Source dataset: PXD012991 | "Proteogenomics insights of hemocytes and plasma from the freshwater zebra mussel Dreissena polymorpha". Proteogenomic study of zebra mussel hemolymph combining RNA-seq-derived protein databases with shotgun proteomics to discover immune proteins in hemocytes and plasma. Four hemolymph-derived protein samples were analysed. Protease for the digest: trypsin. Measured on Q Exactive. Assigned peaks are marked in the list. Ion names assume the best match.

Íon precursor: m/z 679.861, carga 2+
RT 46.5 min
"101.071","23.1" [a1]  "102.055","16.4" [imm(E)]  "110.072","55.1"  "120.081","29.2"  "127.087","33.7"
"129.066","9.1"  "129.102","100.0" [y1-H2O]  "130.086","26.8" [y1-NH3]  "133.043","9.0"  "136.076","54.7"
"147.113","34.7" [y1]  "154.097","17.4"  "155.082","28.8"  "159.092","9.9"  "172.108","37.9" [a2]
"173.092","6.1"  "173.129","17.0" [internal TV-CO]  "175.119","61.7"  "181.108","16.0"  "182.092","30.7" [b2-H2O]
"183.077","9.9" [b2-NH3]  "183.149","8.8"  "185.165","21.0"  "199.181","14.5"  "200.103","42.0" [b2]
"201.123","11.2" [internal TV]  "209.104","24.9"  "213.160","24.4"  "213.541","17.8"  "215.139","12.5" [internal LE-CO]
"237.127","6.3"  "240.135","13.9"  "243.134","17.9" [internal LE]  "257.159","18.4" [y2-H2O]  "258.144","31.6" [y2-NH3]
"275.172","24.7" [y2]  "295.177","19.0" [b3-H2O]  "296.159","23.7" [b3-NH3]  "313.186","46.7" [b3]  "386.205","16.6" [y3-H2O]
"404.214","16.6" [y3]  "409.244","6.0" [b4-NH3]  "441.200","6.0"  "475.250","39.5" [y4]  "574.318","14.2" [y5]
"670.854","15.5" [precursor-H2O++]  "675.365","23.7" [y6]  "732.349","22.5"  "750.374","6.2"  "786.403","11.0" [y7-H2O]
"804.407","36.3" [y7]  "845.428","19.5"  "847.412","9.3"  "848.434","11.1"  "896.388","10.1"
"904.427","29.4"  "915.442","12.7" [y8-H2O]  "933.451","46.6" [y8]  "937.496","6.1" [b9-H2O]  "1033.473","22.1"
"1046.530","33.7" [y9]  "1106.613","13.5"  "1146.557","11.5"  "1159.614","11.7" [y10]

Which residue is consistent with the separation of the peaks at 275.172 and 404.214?
The gap comes to 129.042. The residue that fits is glutamate (E), residue mass 129.043.

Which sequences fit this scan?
{"QALLEETVAEQK": "confident"}
Probably co-isolated: VLIEGPC[+57.0215]TNVTR (2+), giving y1 175.119, b2 213.160, y7 847.412, y8 904.427, y9 1033.473, y10 1146.557